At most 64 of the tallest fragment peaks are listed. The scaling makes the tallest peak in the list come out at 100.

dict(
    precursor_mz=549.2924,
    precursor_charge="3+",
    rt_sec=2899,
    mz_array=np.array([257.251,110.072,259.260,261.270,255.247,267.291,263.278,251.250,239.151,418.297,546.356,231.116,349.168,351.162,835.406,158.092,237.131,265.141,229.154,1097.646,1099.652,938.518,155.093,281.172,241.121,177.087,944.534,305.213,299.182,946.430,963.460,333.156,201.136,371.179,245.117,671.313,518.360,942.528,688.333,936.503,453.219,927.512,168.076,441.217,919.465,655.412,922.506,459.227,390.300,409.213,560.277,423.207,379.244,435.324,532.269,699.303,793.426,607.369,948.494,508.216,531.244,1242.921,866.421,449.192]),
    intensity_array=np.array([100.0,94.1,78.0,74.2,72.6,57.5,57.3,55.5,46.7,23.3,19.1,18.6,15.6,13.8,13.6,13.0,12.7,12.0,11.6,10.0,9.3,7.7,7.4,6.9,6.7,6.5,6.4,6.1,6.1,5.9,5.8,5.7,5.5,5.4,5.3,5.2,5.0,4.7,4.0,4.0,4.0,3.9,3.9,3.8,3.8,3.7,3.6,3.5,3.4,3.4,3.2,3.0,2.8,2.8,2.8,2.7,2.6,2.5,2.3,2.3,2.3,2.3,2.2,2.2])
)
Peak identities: y4 (560.28), y5 (688.33), y6 (835.41), y7 (963.46), b1 (418.30), b2 (546.36), y1-NH3 (158.09), y5-NH3 (671.31), y7-NH3 (946.43), a1 (390.30), a2 (518.36), imm(H) (110.07), whole tag (305.21)
Sequence: [+304.2071]-LQHQFQQEQR
Certainty: high
Modified residues: a TMTpro tag on the N-terminus | Precursor error: -6.3 ppm | Matched intensity: 20% | Measured neutral mass: 1644.855 Da

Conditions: In terms of species, the sample is from Cricetulus griseus. Conditions of this sample: run type: fraction series; strain: CHO-K1 GS; material: cells; extract: tryptic peptides, high pH reversed-phase fraction; fraction: fraction 3. Cleavage enzyme: trypsin. The experiment used timsTOF Pro as its mass spectrometer.